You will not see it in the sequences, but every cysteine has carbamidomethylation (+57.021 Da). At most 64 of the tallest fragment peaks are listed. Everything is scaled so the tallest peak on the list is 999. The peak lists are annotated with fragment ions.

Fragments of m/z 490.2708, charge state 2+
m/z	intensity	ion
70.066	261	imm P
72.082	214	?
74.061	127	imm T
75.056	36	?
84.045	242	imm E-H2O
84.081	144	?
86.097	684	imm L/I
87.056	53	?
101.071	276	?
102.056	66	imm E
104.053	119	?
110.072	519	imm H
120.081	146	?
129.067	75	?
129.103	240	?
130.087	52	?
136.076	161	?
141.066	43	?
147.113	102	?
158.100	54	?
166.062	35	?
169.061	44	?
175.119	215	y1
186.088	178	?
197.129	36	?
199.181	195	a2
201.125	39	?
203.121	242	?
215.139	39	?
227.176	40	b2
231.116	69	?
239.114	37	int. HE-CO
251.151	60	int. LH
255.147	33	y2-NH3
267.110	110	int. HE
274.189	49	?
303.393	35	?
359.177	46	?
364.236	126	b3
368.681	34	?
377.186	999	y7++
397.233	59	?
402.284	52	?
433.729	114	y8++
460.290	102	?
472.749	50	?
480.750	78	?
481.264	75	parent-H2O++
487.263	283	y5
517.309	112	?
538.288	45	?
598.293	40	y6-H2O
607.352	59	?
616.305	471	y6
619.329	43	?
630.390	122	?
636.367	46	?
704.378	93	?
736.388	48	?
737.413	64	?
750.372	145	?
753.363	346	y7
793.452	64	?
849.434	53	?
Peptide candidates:
1. LLHEGTGPR - secure, 99%
Modifications: none
Molecular formula: C42H70N14O13
Precursor error: +2.4 ppm
Intensity explained: 57%
Bond coverage: 5 of 8
Protein match: Structural maintenance of chromosomes protein 3 (SMC3, Q9UQE7)
Position in protein: 64-72
Species: Homo sapiens
Measured neutral mass: 978.527 Da
Residues whose order the peaks leave open: G5-P8

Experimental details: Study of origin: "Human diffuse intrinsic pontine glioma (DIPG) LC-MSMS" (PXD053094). Sample source (organism): Homo sapiens. Recorded for this sample: material: anti-Flag immunoprecipitate from whole-cell lysate; extract: Flag affinity pull-down, SDS-PAGE gel bands. Enzymatic digestion was performed using trypsin. MS instrument: Q Exactive HF | fragmentation: HCD.